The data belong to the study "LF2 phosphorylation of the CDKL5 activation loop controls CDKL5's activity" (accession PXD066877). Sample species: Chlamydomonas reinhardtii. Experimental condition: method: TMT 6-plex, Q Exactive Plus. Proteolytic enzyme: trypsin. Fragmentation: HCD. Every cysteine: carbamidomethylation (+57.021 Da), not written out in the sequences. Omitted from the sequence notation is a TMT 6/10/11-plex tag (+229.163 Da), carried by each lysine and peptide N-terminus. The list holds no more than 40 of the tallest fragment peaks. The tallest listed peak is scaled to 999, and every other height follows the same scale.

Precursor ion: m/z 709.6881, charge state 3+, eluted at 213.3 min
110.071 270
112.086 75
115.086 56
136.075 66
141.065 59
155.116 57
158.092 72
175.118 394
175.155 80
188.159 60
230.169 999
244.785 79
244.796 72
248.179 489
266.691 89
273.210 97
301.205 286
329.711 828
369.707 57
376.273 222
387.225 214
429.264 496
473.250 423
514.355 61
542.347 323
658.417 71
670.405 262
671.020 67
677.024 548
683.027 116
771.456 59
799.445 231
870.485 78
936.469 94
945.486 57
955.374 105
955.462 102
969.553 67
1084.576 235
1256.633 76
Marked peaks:
175.118  y(1) +R
266.691  y(2)++ +K
301.205  b(1) +A
429.264  b(2) +Q
542.347  b(3) +L
670.405  b(4) +Q
799.445  b(5) +E
870.485  b(6) +A
969.553  b(7) +V
1084.576  b(8) +D
1256.633  b(10) +GD
158.092  y(1)-NH3
658.417  y(4)-H3PO4
329.711  y(4)-H3PO4++
387.225  y(5)-H3PO4++
945.486  y(7)-H3PO4
473.250  y(7)-H3PO4++
273.210  a(1)
514.355  a(3)
771.456  a(5)
677.024  parent-H3PO4+++
112.086  R-NH3 immonium
230.169  intact tag
Sequence: AQLQEAVDGDDGS(ph)KR 99%
Modified residues: phosphorylation on S13; Elemental formula: C79[13C]8H146N23[15N]2O34P; Theoretical neutral mass: 2126.0411 Da; Precursor mass error: +0.7 ppm; Intensity explained: 75%; Cleavages seen: 11 of 14; Precursor neutral mass: 2126.042 Da